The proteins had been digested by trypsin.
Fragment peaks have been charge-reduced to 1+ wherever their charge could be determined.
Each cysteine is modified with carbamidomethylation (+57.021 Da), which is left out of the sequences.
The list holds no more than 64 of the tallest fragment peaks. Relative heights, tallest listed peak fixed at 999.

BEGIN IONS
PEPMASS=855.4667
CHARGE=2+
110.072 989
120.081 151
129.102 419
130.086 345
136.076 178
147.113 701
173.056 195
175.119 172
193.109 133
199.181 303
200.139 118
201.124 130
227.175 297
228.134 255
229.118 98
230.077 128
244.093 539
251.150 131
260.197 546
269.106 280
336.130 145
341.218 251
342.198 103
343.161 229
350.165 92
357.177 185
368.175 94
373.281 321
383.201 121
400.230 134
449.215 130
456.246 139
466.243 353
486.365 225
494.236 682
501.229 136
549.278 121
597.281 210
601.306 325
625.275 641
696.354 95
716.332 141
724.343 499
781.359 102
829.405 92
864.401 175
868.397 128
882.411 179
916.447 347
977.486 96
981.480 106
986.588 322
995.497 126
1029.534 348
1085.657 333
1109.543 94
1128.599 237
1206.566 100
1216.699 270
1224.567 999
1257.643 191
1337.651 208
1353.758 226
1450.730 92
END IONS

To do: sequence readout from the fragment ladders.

In neutral form, the 2+ precursor at m/z 855.4667 has a mass of 1708.919 Da.

Here is the y series, read from the C-terminus and starting from water plus a proton (19.018):
y1 147.113: +128.095 = K
y2 260.197: +113.084 = L/I
y3 373.281: +113.084 = L/I
y4 486.365: +113.084 = L/I
y? 986.588: +500.223 = a gap (residues unknown)
y? 1085.657: +99.069 = V
y? 1216.699: +131.042 = M
y? 1353.758: +137.059 = H
Interval from the last y ion to the full peptide (MH+): 356.17 = a gap (residues unknown)

Start at 1.007 (a proton) and follow the b series from the N-terminus:
b2 173.056: +172.049 = possibly D + G
b3 244.093: +71.037 = A
b4 357.177: +113.084 = L/I
b5 494.236: +137.059 = H
b6 625.275: +131.039 = M
b7 724.343: +99.068 = V
b8 781.359: +57.016 = G
b9 882.411: +101.052 = T
b10 995.497: +113.086 = L/I
b11 1109.543: +114.046 = N
b12 1224.567: +115.024 = D
b13 1337.651: +113.084 = L/I
b14 1450.730: +113.079 = L/I
Beyond the last b ion, up to the whole peptide (MH+, less water): 241.19 = possibly K + L/I

Result: <gap 172.049>ALHMVGTLNDLLLK, incomplete where a mass is shown. Mass does not tell L from I, so L stands for either.

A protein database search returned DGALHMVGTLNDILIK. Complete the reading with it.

DG weighs 172.048, for the gap of 172.049.
Its calculated mass is 1708.918 Da, and the precursor gives 1708.919.

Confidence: 99%
Fragment annotation: 147.113 y1 | 260.197 y2 | 373.281 y3 | 486.365 y4 | 986.588 y9 | 1085.657 y10 | 1216.699 y11 | 1353.758 y12 | 173.056 b2 | 244.093 b3 | 357.177 b4 | 494.236 b5 | 625.275 b6 | 724.343 b7 | 781.359 b8 | 882.411 b9 | 995.497 b10 | 1109.543 b11 | 1224.567 b12 | 1337.651 b13 | 1450.730 b14 | 129.102 y1-H2O | 130.086 y1-NH3 | 864.401 b9-H2O | 977.486 b10-H2O | 1206.566 b12-H2O | 466.243 a5 | 597.281 a6 | 696.354 a7 | 199.181 internal IL-CO | 200.139 internal LN-CO | 201.124 internal DI-CO | 227.175 internal IL | 228.134 internal LN | 229.118 internal DI | 230.077 internal ND | 251.150 internal LH | 269.106 internal HM | 343.161 internal LND | 368.175 internal HMV | 456.246 internal LNDI | 110.072 immonium H